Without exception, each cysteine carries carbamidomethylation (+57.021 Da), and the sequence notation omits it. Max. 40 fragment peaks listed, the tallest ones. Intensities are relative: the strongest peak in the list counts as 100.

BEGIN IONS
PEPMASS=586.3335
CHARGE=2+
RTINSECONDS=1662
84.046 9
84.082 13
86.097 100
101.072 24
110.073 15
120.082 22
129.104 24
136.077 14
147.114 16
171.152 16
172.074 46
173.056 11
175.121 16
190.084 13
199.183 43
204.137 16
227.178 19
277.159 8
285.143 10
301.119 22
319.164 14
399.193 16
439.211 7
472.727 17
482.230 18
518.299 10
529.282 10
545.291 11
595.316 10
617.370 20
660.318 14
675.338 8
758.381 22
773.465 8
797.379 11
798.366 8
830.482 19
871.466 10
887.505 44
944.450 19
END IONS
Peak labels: y1 +R = 175.121, y4 +TIE = 518.299, y5 +V = 617.370, y7 +GV = 773.465, y8 +G = 830.482, y9 +G = 887.505, b2 +GN = 172.074, imm. E-H2O = 84.046, imm. L/I = 86.097
Leading candidate: GNLGGGVVTIER
Certainty: 99%
Alternatives: none in contention
PTMs: none
Chemical formula: C49H86N16O17
Precursor error: +14.3 ppm
Explained intensity: 36%
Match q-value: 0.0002
Protein: Large ribosomal subunit protein eL22 (RPL22, P35268)
Precursor neutral mass: 1170.652 Da
Peptide ends: one end was not made by the enzyme
Order not shown by the fragments: G1-N2, G6-V7, T9-E11

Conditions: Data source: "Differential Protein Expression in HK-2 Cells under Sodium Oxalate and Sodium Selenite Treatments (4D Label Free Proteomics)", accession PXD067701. The sample originates from Homo sapiens. Recorded for this sample: strain: HK-2; material: cells. The digestion used trypsin. Data were collected with HCD fragmentation on Q Exactive.